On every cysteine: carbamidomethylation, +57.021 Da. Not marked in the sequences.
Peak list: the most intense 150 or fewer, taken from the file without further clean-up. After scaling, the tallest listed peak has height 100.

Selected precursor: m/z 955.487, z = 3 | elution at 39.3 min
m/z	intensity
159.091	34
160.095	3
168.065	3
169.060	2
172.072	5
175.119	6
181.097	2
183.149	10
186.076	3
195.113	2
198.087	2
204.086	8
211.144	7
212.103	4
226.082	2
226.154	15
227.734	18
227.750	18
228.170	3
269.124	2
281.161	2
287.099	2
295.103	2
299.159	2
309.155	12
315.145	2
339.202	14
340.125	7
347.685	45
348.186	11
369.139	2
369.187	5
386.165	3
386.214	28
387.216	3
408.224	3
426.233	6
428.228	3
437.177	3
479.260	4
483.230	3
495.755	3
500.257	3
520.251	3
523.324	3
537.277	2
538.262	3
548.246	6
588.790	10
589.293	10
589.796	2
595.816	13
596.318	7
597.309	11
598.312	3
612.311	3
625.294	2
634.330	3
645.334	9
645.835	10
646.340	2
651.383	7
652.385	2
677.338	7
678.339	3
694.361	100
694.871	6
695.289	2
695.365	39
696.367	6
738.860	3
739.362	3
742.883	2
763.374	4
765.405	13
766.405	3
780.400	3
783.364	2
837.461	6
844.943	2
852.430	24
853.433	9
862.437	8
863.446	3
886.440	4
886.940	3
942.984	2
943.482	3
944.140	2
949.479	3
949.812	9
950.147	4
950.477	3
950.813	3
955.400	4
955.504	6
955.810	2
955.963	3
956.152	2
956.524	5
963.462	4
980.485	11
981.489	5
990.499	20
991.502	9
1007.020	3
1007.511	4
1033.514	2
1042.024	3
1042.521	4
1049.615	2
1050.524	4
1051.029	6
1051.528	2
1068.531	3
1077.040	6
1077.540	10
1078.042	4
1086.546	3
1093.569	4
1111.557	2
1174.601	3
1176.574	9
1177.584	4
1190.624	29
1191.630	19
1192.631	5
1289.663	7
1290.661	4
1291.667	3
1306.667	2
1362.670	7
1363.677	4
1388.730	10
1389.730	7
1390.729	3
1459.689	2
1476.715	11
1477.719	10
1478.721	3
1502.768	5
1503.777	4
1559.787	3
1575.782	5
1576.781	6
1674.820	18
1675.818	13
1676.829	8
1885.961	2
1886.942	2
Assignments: 175.119 y1; 386.214 y3; 500.257 y4; 597.309 y5; 299.159 y5++; 694.361 y6; 347.685 y6++; 765.405 y7; 852.430 y8; 980.485 y9; 1093.569 y10; 1190.624 y11; 595.816 y11++; 1362.670 y13; 1476.715 y14; 738.860 y14++; 1575.782 y15; 844.943 y16++; 169.060 b2; 226.082 b3; 340.125 b4; 437.177 b5; 763.374 b8; 862.437 b9; 990.499 b10; 495.755 b10++; 1176.574 b11; 588.790 b11++; 1289.663 b12; 645.334 b12++; 1388.730 b13; 1502.768 b14; 1559.787 b15; 780.400 b15++; 1674.820 b16; 886.440 b17++; 942.984 b18++; 1007.020 b19++; 1050.524 b20++; 369.187 y3-NH3; 483.230 y4-NH3; 677.338 y6-NH3; 963.462 y9-NH3; 1459.689 y14-NH3; 548.246 b6-NH3; 742.883 b14-H2O++; 1077.040 b21-H2O++; 1077.540 b21-NH3++; 198.087 a3; 949.479 precursor-H2O+++; 949.812 precursor-NH3+++; 172.072 GN internal; 183.149 PL-CO internal; 195.113 PP internal; 211.144 PL internal; 212.103 NP internal; 226.154 PK internal; 269.124 GNP internal; 287.099 NGD internal; 309.155 PPN internal; 315.145 QW internal; 339.202 PLQ internal; 386.165 VNGD internal; 426.233 PTVQ internal; 428.228 QWL internal; 520.251 PPNPN internal; 523.324 PKPTV internal; 612.311 PTVQW internal; 651.383 PKPTVQ internal; 159.091 immonium W; 160.095 immonium W isotope; 348.186 y6++ isotope; 387.216 y3 isotope; 589.293 b11++ isotope; 589.796 b11++ 2nd isotope; 596.318 y11++ isotope; 598.312 y5 isotope; 645.835 b12++ isotope; 646.340 b12++ 2nd isotope; 652.385 PKPTVQ internal isotope; 678.339 y6-NH3 isotope; 695.365 y6 isotope; 696.367 y6 2nd isotope; 739.362 y14++ isotope; 766.405 y7 isotope; 853.433 y8 isotope; 863.446 b9 isotope; 886.940 b17++ isotope; 943.482 b18++ isotope; 950.147 precursor-NH3+++ isotope; 950.477 precursor-NH3+++ 2nd isotope; 950.813 precursor-NH3+++ 3rd isotope; 981.489 y9 isotope; 991.502 b10 isotope; 1051.029 b20++ isotope; 1051.528 b20++ 2nd isotope; 1078.042 b21-NH3++ isotope; 1177.584 b11 isotope; 1191.630 y11 isotope; 1192.631 y11 2nd isotope; 1290.661 b12 isotope; 1291.667 b12 2nd isotope; 1363.677 y13 isotope; 1389.730 b13 isotope; 1390.729 b13 2nd isotope; 1477.719 y14 isotope; 1478.721 y14 2nd isotope; 1503.777 b14 isotope; 1576.781 y15 isotope; 1675.818 b16 isotope; 1676.829 b16 2nd isotope
Rank 1: AN[Ammonia-loss]GNPKPTVQWLVNGDPLQSAPPNPNR
Reliability: likely
Runners-up: ANGN[Ammonia-loss]PKPTVQWLVNGDPLQSAPPNPNR (unlikely)
Too few site-determining ions to place the modification firmly.
Measured neutral mass: 2863.439 Da

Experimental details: The proteins underwent trypsin digestion. Fragmentation type: HCD.